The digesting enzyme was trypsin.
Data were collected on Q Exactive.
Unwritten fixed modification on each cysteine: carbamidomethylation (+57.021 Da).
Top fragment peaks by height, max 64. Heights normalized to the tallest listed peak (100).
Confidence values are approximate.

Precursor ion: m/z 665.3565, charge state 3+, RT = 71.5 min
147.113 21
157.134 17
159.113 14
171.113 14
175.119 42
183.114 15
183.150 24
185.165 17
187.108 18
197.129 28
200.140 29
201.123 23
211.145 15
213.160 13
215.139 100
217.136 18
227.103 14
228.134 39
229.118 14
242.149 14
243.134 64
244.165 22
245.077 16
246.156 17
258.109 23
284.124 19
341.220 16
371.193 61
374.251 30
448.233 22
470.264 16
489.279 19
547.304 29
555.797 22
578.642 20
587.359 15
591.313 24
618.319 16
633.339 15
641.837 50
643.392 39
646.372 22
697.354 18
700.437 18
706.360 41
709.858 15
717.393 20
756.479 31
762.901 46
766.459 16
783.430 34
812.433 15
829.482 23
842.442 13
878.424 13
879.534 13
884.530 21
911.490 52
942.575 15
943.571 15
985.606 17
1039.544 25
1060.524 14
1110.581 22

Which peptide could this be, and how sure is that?
LEQVLETAAQGAHVVLCR - near certain

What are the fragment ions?
y1 = 175.119, y3 = 448.233, y4 = 547.304, y5 = 646.372, y6 = 783.430, y8 = 911.490, y9 = 1039.544, y10 = 1110.581, y10^2 = 555.797, y11^2 = 591.313, y12^2 = 641.837, y13^2 = 706.360, y14^2 = 762.901, y15^2 = 812.433, b2 = 243.134, b3 = 371.193, b4 = 470.264, y13-H2O^2 = 697.354, a2 = 215.139, int VL-CO = 185.165, int VL = 213.160, int EQ = 258.109
Looks chimeric with: AGVIKEPALQTQINALVAR, 3+, precursor 664.73. Ions: b3 = 228.134, y2 = 246.156, b4 = 341.220, y6 = 643.392, b9 = 879.534, y8 = 884.530